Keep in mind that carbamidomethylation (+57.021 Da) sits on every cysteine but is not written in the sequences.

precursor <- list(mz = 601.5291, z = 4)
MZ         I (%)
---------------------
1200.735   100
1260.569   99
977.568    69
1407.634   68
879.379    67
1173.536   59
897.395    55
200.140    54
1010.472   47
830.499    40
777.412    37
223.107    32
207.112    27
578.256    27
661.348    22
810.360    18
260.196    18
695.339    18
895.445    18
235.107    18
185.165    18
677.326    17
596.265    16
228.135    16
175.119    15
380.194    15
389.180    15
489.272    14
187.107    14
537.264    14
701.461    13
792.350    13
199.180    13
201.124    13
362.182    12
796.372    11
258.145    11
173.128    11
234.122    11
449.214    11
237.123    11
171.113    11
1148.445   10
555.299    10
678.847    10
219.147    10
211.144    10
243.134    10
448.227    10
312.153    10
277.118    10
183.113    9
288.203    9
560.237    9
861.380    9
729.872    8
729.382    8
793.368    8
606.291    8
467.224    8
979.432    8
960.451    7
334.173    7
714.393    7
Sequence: ELHSEVDSVFSYDGHFYMIK (prob. 99%)
Intensity explained: 49%
Backbone bonds with an ion: 13 of 19
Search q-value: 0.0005
Source protein: Hemopexin (hpx, Q6PHG2)
Position in protein: 303-322
Species: Danio rerio
Neutral mass: 2402.087 Da
Order taken from the database: E1-L2, G14-M18, I19-K20
Labelled peaks: 260.196 y2; 895.445 y7; 448.227 y7++; 1010.472 y8; 1173.536 y9; 1260.569 y10; 1407.634 y11; 243.134 b2; 380.194 b3; 467.224 b4; 596.265 b5; 695.339 b6; 810.360 b7; 897.395 b8; 362.182 b3-H2O; 449.214 b4-H2O; 578.256 b5-H2O; 677.326 b6-H2O; 792.350 b7-H2O; 879.379 b8-H2O; 187.107 internal SV; 207.112 internal FS-CO; 235.107 internal FS; 334.173 internal SVF

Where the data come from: Organism of origin: Danio rerio. Conditions of this sample: material: regenerating mandible tissue. The digest was prepared with trypsin. Instrument for these spectra: Q Exactive HF. Note that fragments of known charge are reported as if singly charged.